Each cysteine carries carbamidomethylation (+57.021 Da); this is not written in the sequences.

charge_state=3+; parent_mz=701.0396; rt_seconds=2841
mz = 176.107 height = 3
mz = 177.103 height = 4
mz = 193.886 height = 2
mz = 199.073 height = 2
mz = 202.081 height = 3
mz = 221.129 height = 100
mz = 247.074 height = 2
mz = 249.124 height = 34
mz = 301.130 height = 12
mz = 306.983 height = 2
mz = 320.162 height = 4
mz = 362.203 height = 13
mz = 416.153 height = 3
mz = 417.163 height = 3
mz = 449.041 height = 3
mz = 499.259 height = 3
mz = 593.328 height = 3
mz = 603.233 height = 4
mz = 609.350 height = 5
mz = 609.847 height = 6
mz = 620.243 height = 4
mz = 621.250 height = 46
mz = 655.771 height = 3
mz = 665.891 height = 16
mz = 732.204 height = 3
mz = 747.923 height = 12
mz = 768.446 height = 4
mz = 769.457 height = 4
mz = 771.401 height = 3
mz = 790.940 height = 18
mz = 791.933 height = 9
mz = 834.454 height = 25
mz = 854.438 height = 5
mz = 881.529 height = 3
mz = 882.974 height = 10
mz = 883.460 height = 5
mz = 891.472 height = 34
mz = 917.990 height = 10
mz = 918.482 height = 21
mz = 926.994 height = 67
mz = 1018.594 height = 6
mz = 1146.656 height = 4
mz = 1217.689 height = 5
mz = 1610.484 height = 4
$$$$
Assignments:
221.129: a2
926.994: y17^2
249.124: b2
891.472: y16^2
834.454: y15^2
918.482: y17-NH3^2
790.940: y14^2
665.891: y12^2
362.203: y4
882.974: y16-NH3^2
917.990: y17-H2O^2
609.847: y11^2 iso1
1018.594: y9
609.350: y11^2
1217.689: y11
768.446: y7
1146.656: y10
320.162: b3
881.529: y8
499.259: y5
202.081: NS internal
Candidate: TFANSSYLAQHIRIHSGAK
Estimated probability: 0.99
Modified residues: none; Chemical formula: C93H145N29O27; Monoisotopic mass: 2100.0865 Da; Bond coverage: 12 of 18; Residues whose order the peaks leave open: T1-F2, S6-Y7, R13-I14, S16-K19

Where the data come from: The sample comes from Homo sapiens. Experimental condition: strain: U2OS; extract: His10-SUMO-2 conjugate purification (denaturing). Enzyme: trypsin. Fragmented using HCD.